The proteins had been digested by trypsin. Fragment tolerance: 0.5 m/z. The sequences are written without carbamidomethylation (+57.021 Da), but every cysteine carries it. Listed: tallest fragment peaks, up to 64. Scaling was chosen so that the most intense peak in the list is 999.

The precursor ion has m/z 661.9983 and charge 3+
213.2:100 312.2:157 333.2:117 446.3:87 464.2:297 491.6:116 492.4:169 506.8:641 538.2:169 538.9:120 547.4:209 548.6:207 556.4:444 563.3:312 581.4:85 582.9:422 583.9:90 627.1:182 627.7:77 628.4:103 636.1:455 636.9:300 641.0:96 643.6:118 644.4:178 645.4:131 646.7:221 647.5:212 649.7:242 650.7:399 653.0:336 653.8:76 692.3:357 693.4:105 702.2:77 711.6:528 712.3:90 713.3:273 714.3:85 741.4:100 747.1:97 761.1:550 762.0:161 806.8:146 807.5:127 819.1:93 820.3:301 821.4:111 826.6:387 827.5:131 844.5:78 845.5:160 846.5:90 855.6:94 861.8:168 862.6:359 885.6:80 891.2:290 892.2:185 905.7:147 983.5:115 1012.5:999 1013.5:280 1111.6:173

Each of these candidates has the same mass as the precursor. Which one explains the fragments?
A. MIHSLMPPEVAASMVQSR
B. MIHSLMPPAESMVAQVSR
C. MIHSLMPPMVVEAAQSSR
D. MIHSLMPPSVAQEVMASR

The answer is D.

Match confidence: firm
Peak annotations:
333.2 → y3
464.2 → y4
563.3 → y5
692.3 → y6
820.3 → y7
636.1 → y12^2
713.3 → b6
547.4 → b10^2
582.9 → b11^2
646.7 → b12^2
711.6 → b13^2
761.1 → b14^2
826.6 → b15^2
905.7 → b17^2
538.2 → b10-H2O^2
693.4 → y6+i
714.3 → b6+i
821.4 → y7+i